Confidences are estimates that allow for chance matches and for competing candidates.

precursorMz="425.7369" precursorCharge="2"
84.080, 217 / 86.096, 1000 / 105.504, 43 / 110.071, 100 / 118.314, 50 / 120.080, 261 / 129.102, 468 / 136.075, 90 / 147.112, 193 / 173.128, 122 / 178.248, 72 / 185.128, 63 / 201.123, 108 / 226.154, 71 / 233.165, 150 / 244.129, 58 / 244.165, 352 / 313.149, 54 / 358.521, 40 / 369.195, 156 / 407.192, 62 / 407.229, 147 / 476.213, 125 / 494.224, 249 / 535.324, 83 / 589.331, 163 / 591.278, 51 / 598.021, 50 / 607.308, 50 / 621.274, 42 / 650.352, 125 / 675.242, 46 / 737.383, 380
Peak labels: 147.112 y(1) +K; 244.165 y(2) +P; 407.229 y(3) +Y; 535.324 y(4) +K; 650.352 y(5) +D; 737.383 y(6) +S; 369.195 y(6)^2+; 201.123 b(2) +LS; 607.308 b(5) +DKY; 129.102 y(1)-H2O; 226.154 y(2)-H2O; 173.128 a(2); 244.129 internal-DK; 407.192 internal-DKY; 494.224 internal-SDKY; 84.080 imm(K-NH3); 86.096 imm(L/I); 136.075 imm(Y)
Assignment: LSDKYPK (confident, 99%)
Chemical formula: C39H63N9O12
Monoisotopic mass: 849.4596 Da
Mass error: -0.4 ppm
Explained intensity: 75%
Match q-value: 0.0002
Measured neutral mass: 849.459 Da

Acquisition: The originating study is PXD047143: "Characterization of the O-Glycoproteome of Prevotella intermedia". In terms of species, the sample is from Prevotella intermedia ATCC 25611 = DSM 20706. Prevotella intermedia was fractionated into membrane, soluble, detergent-extracted inner membrane and outer membrane vesicle samples to characterise its O-glycoproteome. Some membrane and vesicle samples were partially deglycosylated with trifluoromethanesulfonic acid. Proteins were separated by SDS-PAGE into 12 gel segments, digested and analysed by LC-MS/MS. Experimental condition: strain: ATCC 25611. Digestion protease: trypsin. Mass spectrometer used: Orbitrap Fusion Lumos.